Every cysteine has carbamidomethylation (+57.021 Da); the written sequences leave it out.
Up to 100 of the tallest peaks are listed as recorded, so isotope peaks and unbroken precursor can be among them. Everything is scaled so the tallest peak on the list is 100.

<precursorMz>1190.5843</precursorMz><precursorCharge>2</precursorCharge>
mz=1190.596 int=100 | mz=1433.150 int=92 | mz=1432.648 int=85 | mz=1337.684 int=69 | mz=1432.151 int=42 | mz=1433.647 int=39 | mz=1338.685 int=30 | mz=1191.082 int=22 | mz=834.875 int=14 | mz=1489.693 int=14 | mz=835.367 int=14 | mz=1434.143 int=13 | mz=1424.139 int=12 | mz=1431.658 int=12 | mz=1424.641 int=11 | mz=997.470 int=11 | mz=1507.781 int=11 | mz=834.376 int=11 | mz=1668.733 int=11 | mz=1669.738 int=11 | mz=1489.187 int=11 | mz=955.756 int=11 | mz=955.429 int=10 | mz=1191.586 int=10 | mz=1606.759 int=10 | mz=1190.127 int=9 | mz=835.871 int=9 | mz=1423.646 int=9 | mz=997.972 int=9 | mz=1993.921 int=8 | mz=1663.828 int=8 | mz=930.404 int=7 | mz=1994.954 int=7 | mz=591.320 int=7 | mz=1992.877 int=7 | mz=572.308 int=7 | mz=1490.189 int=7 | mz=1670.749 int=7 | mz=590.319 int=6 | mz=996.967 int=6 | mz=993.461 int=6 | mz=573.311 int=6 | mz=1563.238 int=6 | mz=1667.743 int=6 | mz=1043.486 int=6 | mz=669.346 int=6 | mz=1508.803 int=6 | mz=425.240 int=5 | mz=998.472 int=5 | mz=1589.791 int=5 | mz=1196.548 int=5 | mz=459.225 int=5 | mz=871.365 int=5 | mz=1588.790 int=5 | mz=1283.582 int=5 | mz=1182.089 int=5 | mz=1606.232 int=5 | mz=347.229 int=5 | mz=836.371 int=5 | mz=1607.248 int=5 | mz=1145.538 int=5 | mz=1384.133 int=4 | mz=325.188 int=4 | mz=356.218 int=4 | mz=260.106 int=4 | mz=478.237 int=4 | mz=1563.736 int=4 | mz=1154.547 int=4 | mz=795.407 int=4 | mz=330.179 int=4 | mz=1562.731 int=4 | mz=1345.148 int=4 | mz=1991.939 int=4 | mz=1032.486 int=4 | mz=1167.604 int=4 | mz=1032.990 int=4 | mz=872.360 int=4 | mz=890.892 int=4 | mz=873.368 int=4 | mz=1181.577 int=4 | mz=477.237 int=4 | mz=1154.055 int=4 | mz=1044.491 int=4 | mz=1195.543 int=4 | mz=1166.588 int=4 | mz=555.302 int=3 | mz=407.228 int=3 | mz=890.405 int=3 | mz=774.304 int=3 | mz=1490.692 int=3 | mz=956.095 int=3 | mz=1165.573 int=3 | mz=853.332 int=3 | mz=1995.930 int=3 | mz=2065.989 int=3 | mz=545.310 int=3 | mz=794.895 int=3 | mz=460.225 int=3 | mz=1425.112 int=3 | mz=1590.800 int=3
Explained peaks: 260.106 -> b2; 669.346 -> y11++; 774.304 -> b7; 795.407 -> y14-NH3++; 930.404 -> b9; 1043.486 -> b10; 1044.491 -> b10 isotope; 1181.577 -> prec-H2O++; 1182.089 -> prec-H2O++ isotope; 1337.684 -> y11; 1338.685 -> y11 isotope; 1507.781 -> y13
Peptide candidates:
1. VCVQDDGVGIPPDELHLVFDR, 90%
Elemental formula: C104H162N28O34S; Share of listed intensity explained: 15%; Observed mass: 2379.154 Da

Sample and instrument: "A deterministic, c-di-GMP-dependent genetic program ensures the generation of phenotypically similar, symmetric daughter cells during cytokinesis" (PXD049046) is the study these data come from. Organism: Myxococcus xanthus. The digestion used trypsin. Instrument = Orbitrap Exploris 480; fragmentation = HCD.